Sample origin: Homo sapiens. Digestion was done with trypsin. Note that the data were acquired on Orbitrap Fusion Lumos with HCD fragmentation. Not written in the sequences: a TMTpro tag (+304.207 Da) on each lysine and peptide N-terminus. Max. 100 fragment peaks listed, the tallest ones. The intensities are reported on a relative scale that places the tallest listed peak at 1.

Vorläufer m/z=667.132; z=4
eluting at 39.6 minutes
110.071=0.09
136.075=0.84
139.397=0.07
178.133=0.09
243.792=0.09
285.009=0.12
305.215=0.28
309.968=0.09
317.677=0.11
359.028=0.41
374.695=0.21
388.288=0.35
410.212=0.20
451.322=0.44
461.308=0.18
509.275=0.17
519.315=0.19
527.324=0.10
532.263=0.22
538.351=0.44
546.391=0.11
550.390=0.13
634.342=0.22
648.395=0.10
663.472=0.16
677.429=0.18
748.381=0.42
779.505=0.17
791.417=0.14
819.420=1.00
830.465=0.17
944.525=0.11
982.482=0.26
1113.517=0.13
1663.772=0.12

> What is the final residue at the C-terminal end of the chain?
Lysine, i.e. K.

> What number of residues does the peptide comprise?
Length: 15 residues.

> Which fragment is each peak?
y1+ +K 451.322, y2+ +S 538.351, y4+ +LQ 779.505, b2+ +DV 519.315, b3+ +D 634.342, b4+ +N 748.381, b5+ +A 819.420, b6+ +Y 982.482, b7+ +M 1113.517, y3-H2O+ 648.395, int IK 546.391, Y immonium 136.075, tag ion 305.215

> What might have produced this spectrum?
#1 DVDNAYMIKVELQSK: 0.99

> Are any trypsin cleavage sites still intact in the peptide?
Missed sites: 1, after K9.